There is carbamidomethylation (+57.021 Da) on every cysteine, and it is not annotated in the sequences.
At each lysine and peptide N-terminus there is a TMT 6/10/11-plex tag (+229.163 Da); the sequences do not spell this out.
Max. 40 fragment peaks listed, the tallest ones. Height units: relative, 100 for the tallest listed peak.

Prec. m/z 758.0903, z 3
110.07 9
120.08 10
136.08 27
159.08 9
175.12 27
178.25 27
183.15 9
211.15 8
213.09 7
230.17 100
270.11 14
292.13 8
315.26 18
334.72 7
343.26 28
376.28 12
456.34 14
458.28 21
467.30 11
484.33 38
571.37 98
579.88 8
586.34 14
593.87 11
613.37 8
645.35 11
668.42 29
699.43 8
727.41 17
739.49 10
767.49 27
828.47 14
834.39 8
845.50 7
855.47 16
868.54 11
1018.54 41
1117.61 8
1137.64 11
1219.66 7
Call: ILDPVTGETVYQNEPIVR (prob. 99%)
Mods: only the fixed ones; Calculated monoisotopic mass: 2271.2314 Da; Precursor mass error: +7.8 ppm; Explained intensity: 75%; Bond coverage: 13 of 17; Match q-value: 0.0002; Observed mass: 2271.249 Da; Order taken from the database: G7-T9, P15-V17
Explained peaks: 175.12 (y(1)+), 484.33 (y(4)+), 613.37 (y(5)+), 727.41 (y(6)+), 855.47 (y(7)+), 1018.54 (y(8)+), 1117.61 (y(9)+), 343.26 (b(1)+), 456.34 (b(2)+), 571.37 (b(3)+), 668.42 (b(4)+), 767.49 (b(5)+), 868.54 (b(6)+), 467.30 (y(4)-NH3+), 1137.64 (b(9)-H2O+), 315.26 (a(1)+), 739.49 (a(5)+), 159.08 (TG internal), 183.15 (PI-CO internal), 211.15 (PI internal), 213.09 (DP internal), 292.13 (YQ internal), 136.08 (imm Y), 230.17 (cleaved tag)

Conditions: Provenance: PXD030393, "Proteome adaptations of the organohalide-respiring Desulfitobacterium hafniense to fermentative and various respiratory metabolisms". Sample: Desulfitobacterium hafniense DCB-2. Sample conditions: strain: DCB-2; material: cells; extract: OFF-Gel peptide fraction; fraction: 01. Digestion: trypsin. Spectra were recorded on Orbitrap Fusion Lumos using HCD fragmentation.